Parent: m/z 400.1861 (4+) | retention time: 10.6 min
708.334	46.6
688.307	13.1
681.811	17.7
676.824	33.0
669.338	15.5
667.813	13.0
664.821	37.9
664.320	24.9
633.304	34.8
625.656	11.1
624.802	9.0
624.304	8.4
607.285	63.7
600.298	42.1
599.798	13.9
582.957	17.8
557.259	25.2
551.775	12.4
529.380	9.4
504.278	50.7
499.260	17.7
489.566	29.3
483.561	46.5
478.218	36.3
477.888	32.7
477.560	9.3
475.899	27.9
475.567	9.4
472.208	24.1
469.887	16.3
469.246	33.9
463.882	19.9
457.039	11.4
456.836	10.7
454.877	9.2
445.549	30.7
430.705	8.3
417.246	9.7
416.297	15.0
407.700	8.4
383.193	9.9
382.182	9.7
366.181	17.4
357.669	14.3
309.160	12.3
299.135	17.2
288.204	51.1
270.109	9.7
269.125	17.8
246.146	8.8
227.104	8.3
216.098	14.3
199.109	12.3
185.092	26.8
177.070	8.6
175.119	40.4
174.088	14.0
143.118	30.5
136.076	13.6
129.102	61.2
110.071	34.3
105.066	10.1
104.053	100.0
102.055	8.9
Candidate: MNSYRTHTCSELR - secure, 99%
Formula: C64H104N22O22S2
Calculated mass: 1596.7137 Da
Explained intensity: 38%
Backbone bonds with an ion: 10 of 12
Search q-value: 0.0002
Source protein: Aspartate--tRNA(Asp/Asn) ligase (aspS, B2UKU7)
Position in protein: 1-13
Observed mass: 1596.715 Da
Residues the ladder does not order: R5-H7
Fragment ions:
102.055 Imm-E
104.053 Imm-M
110.071 Imm-H
136.076 Imm-Y
175.119 y1
288.204 y2
417.246 y3
489.566 y12^3+
504.278 y4
551.775 y9^2+
607.285 y5
624.304 y10-H2O^2+
624.802 y10-H2O^2+ M+1
633.304 y10^2+
667.813 y11-H2O^2+
676.824 y11^2+
708.334 y6

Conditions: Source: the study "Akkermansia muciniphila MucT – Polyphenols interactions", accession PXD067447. This sample is of Akkermansia muciniphila ATCC BAA-835 origin. Sample conditions: strain: MucT (ATCC BAA-835); material: cells; medium: basal medium; treatment: vehicle control; time: 12 h. Digest: trypsin. The fragmentation method was HCD, and the measurements were made on Orbitrap Exploris 480.